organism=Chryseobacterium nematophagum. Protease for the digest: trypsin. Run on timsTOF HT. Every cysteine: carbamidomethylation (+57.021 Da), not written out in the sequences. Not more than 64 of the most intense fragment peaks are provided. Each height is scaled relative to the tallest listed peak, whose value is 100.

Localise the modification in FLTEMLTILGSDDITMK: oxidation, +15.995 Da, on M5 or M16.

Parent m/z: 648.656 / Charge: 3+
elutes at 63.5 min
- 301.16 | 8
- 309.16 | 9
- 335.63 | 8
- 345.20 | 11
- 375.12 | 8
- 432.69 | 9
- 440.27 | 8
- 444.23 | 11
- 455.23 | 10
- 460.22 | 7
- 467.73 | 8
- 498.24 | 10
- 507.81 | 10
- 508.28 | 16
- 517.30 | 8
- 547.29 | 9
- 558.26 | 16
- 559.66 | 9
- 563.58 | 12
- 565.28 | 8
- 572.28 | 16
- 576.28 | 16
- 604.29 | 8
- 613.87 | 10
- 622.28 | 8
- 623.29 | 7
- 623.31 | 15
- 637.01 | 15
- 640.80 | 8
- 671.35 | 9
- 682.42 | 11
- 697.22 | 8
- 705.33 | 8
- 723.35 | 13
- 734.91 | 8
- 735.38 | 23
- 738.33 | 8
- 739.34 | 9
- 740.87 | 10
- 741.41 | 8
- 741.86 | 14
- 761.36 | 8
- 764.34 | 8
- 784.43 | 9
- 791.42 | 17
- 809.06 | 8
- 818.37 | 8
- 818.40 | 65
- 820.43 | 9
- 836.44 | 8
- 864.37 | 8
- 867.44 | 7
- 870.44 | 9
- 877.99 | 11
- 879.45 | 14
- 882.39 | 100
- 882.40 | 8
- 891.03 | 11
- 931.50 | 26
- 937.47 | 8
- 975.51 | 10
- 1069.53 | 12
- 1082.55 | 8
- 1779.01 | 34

The site of modification is M16; the peptide is FLTEMLTILGSDDITM[Oxidation]K. Putting the modification on M16 matches y4 at 508.28, b6 at 735.38 and y8 at 882.39; putting it on M5 does not.

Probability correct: 0.90
Peaks accounted for: 432.69 -> y8-H2O++ | 498.24 -> y9++ | 508.28 -> y4 | 604.29 -> b5-H2O | 622.28 -> b5 | 623.31 -> y5 | 735.38 -> b6 | 738.33 -> y6 | 818.40 -> b7-H2O | 836.44 -> b7 | 864.37 -> y8-H2O | 882.39 -> y8 | 931.50 -> b8-H2O